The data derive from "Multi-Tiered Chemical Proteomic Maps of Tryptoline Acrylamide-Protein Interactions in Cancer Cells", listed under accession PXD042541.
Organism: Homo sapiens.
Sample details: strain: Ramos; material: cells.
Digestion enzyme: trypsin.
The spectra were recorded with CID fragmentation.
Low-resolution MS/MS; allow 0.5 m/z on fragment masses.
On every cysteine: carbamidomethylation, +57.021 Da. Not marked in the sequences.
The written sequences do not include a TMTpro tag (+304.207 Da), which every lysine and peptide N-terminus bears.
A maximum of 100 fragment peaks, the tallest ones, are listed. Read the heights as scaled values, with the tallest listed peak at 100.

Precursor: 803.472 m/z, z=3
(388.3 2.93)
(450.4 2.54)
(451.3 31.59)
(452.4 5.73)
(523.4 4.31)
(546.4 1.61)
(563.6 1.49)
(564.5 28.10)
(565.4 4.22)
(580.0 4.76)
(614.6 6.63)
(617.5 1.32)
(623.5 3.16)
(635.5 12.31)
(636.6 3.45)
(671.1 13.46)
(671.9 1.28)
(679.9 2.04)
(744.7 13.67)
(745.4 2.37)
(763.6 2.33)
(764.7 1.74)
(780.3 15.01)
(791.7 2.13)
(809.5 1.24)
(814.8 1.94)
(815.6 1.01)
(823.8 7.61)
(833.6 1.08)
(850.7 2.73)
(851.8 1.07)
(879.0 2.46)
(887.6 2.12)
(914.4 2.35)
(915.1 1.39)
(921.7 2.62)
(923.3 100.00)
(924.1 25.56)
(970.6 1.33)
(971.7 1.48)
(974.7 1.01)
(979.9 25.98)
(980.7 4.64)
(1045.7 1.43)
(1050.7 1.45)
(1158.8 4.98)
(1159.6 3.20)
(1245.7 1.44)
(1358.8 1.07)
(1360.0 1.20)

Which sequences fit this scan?
LEGQLEALSLEASQALK, probability 0.99

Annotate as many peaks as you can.
451.3 y1+ | 452.4 y1+ isotope | 523.4 b7++ | 564.5 y2+ | 565.4 y2+ isotope | 580.0 b8++ | 614.6 b9-H2O++ | 623.5 b9++ | 635.5 y3+ | 636.6 y3+ isotope | 671.1 b10-H2O++ | 679.9 b10++ | 744.7 b11++ | 763.6 y4+ | 780.3 b12++ | 823.8 b13++ | 850.7 y5+ | 851.8 y5+ isotope | 887.6 b14++ | 921.7 y6+ | 923.3 b15++ | 979.9 b16++ | 1045.7 b7+ | 1050.7 y7+ | 1158.8 b8+ | 1159.6 b8+ isotope

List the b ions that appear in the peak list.
b7, b8, b9, b10, b11, b12, b13, b14, b15 and b16.

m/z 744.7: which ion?
The ion observed at m/z 744.7 is b11++. It represents the first 11 residues (LEGQLEALSLE), charge 2+.